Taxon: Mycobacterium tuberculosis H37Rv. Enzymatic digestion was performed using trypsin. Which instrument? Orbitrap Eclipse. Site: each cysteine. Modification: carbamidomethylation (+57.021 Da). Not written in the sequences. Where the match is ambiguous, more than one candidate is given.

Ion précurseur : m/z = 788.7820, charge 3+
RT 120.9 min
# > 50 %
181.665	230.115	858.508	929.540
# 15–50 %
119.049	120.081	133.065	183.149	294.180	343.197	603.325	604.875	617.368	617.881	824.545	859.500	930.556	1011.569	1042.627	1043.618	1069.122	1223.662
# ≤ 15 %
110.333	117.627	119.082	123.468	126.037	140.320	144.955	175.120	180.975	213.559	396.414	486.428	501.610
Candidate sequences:
#1 TQLAQGLTHTTAVLAAGLDTLLR [90%]
Chemical formula: C103H178N30O33
Calculated monoisotopic mass: 2363.3173 Da
Error: +2.9 ppm
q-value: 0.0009
From protein: Valine--tRNA ligase (valS, P9WFS9)
Protein positions: 669-691
Organism: Mycobacterium tuberculosis
Neutral mass: 2363.324 Da
Residues whose order the peaks leave open: T1-Q2, A4-A12, A16-L18, D19-L22
Marked peaks:
y1 175.120
b2 230.115
b3 343.197
b12-H2O^2+ 603.325
y5 617.368
y8 858.508
y9 929.540
y20^2+ 1011.569
y10 1042.627
b12 1223.662